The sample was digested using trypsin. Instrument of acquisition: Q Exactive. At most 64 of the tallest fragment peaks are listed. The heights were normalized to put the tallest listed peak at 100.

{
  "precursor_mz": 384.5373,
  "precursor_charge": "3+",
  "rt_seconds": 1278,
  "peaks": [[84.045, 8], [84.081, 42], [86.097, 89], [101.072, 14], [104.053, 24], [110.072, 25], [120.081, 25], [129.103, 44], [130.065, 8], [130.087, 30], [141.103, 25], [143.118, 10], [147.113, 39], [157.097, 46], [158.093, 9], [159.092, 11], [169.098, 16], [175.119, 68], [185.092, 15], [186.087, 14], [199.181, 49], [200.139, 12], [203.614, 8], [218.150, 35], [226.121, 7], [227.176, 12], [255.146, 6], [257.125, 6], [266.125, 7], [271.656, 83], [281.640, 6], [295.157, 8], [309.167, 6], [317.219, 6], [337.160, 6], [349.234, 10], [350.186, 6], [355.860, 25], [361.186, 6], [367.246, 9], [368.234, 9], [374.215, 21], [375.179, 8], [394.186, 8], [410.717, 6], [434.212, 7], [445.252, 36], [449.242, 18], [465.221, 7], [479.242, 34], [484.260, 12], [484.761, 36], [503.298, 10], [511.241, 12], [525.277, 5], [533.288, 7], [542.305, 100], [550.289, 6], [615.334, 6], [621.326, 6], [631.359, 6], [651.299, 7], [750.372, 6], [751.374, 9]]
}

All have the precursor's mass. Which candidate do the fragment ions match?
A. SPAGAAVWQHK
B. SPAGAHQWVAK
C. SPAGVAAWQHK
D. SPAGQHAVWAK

Option: B; peptide: SPAGAHQWVAK. Matches (b and y ions) = 3 for A, 7 for B, 3 for C and 5 for D.

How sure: 99%
Peak annotations: 84.045 imm(Q-NH3) | 84.081 imm(K-NH3) | 101.072 imm(Q) | 110.072 imm(H) | 129.103 y1-H2O+ | 130.087 y1-NH3+ | 147.113 y1+ | 157.097 a2+ | 159.092 imm(W) | 185.092 b2+ | 200.139 y2-H2O+ | 218.150 y2+ | 317.219 y3+ | 484.260 y9++ | 503.298 y4+ | 631.359 y5+